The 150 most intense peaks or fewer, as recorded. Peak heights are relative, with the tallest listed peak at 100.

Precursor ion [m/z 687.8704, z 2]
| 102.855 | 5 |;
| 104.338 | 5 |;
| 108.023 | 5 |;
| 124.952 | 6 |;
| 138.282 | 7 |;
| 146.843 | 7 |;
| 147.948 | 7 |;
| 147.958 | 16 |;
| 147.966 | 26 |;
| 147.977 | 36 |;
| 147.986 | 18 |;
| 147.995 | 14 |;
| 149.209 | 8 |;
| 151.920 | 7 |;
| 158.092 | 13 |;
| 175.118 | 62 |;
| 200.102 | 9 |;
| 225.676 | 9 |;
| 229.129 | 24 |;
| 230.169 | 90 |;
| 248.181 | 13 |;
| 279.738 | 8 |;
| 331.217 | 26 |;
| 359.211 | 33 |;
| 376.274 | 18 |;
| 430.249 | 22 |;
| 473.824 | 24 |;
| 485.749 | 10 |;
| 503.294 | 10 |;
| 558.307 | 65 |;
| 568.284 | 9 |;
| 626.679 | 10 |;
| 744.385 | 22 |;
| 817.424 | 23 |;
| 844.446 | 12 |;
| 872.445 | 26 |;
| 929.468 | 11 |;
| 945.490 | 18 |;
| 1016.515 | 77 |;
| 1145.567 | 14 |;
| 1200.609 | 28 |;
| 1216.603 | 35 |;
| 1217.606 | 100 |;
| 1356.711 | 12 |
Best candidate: [TMT6plex]-EAQWQGSLAR
ID confidence: 99%
Mass error: +0.6 ppm | Bond coverage: 7 of 9 | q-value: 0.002 | Neutral mass: 1373.726 Da | Peptide ends: one end was not made by the enzyme
Fragment matches:
y(1)-NH3: 158.092
y(1): 175.118
AQ internal: 200.102
y(2)-NH3: 229.129
cleaved tag: 230.169
a(1): 331.217
b(1): 359.211
b(2): 430.249
y(5): 503.294
b(3): 558.307
b(4): 744.385
y(7): 817.424
a(5): 844.446
b(5): 872.445
b(6): 929.468
y(8): 945.490
b(9): 1200.609

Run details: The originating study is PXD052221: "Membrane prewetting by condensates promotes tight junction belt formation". The sample comes from Canis lupus familiaris. Recorded for this sample: strain: MDCK-II. Protease for the digest: trypsin. For these measurements the instrument was Orbitrap Fusion Lumos.